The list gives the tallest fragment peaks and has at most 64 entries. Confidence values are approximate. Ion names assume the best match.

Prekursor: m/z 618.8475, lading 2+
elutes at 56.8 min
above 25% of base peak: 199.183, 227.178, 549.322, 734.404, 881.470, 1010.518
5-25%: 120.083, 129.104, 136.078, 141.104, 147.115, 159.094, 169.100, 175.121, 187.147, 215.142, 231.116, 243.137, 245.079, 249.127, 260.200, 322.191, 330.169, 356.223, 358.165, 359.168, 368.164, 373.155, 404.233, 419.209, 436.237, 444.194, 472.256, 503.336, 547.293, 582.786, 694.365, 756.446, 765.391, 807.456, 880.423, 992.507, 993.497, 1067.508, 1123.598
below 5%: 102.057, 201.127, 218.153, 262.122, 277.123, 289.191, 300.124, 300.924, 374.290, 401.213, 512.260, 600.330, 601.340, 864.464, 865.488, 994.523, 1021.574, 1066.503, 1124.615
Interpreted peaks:
ion	m/z
y(1)+ +R	175.121
y(2)+ +F	322.191
y(3)+ +N	436.237
y(4)+ +I	549.322
y(6)+ +NA	734.404
y(7)+ +F	881.470
y(8)+ +E	1010.518
y(9)+ +L	1123.598
b(2)+ +LL	227.178
b(3)+ +E	356.223
y(3)-NH3+	419.209
y(8)-H2O+	992.507
y(8)-NH3+	993.497
a(2)+	199.183
internal LE-CO	215.142
internal LE	243.137
internal EF-CO	249.127
internal FN	262.122
internal EF	277.123
imm E	102.057
imm F	120.083
Match: LLEFNAINFR
Conf.: almost certain
Modifications: none | Formula: C58H89N15O15 | Calculated mass: 1235.6663 Da | Mass error: +11.5 ppm | Intensity explained: 62% | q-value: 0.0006 | Taxon: Carnobacterium maltaromaticum

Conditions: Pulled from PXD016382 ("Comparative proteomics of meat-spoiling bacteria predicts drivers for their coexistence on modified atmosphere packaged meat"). Sample details: material: bacterial cells; medium: meat simulation medium; time: exponential growth phase. Digestion: trypsin. Instrument used: Q Exactive HF-X. Fragmentation used: HCD.